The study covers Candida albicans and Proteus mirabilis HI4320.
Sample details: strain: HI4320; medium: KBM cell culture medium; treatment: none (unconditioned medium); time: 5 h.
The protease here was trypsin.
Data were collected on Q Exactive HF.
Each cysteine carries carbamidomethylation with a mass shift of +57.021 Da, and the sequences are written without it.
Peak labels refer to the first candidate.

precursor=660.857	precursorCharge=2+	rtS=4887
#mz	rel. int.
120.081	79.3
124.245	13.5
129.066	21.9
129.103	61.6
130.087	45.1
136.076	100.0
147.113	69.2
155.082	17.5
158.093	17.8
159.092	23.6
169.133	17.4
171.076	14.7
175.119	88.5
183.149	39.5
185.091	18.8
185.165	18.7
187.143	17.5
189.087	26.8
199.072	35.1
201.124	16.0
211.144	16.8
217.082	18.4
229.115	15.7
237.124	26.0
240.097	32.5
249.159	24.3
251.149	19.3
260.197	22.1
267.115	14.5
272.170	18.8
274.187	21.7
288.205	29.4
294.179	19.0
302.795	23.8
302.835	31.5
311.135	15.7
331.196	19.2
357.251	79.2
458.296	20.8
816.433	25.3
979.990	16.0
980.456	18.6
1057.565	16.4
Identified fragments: 147.113 [y1 +K]; 260.197 [y2 +L]; 357.251 [y3 +P]; 458.296 [y4 +T]; 217.082 [b2 +DT]; 129.103 [y1-H2O]; 130.087 [y1-NH3]; 199.072 [b2-H2O]; 189.087 [a2]
Peptide: DTTSM[Oxidation]LVVTPLK - 90%
Chemical formula: C57H101N13O20S
Intensity explained: 29%
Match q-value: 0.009
Source protein: Common pilus major fimbrillin subunit EcpA (PMI3002, B4F012)
Residues: 43-54
Organism: Proteus mirabilis
Precursor neutral mass: 1319.699 Da